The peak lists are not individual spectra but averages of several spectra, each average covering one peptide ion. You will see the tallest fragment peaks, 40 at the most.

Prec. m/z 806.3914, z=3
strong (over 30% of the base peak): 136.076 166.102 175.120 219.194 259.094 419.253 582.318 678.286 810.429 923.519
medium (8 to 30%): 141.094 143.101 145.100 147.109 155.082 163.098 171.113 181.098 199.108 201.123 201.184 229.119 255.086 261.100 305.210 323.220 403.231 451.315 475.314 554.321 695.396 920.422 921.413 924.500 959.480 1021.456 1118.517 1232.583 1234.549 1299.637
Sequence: [iTRAQ8plex]-NYIDIFDGGPTLEC[Carbamidomethyl]DIDR
Chance of being right: 99%
Share of listed intensity explained: 64%; Source protein: Arginine N-succinyltransferase (astA, P0AE37)
Peak labels: 136.076 imm Y | 155.082 internal GP | 171.113 internal PT-CO | 175.120 y1 | 181.098 internal PT-H2O | 199.108 internal PT | 201.123 internal ID-CO | 229.119 internal ID | 305.210 tag ion | 403.231 y3 | 419.253 b1 | 554.321 a2 | 582.318 b2 | 678.286 y5 | 695.396 b3 | 810.429 b4 | 920.422 y7 | 921.413 y7 M+1 | 923.519 b5 | 1021.456 y8 | 1118.517 y9 | 1232.583 y11 | 1299.637 b9

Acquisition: The sample comes from Escherichia coli. Tandem mass spectra were obtained by HCD.